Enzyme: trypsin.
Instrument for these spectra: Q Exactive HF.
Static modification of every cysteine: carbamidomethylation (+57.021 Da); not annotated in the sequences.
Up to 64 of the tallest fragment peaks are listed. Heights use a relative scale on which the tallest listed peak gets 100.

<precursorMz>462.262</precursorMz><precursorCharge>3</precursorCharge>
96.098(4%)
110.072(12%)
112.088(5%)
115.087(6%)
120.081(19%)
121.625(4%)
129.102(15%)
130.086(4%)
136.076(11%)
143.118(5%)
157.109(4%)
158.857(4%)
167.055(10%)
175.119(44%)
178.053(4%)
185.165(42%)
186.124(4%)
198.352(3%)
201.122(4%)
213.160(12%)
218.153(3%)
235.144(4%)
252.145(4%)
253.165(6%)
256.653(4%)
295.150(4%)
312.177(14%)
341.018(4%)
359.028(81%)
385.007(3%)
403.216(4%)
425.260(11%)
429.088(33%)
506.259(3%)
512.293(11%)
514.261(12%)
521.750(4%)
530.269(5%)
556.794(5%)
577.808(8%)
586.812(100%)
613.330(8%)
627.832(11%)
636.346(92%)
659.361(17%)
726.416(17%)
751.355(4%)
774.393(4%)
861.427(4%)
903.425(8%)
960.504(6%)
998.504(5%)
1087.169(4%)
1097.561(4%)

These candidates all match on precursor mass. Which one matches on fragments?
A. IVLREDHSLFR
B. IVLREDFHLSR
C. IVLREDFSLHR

C
The b and y ion matches total 9 for A, 11 for B and 13 for C.

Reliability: 0.99
Identified fragments:
mz,ion
175.119,y1
312.177,y2
425.260,y3
512.293,y4
256.653,y4++
659.361,y5
774.393,y6
903.425,y7
530.269,y8++
586.812,y9++
636.346,y10++
213.160,b2
726.416,b6
157.109,y1-H2O
295.150,y2-NH3
521.750,y8-NH3++
577.808,y9-H2O++
627.832,y10-NH3++
185.165,a2
201.122,internal SL
514.261,internal LRED
110.072,imm H
112.088,imm R-NH3
120.081,imm F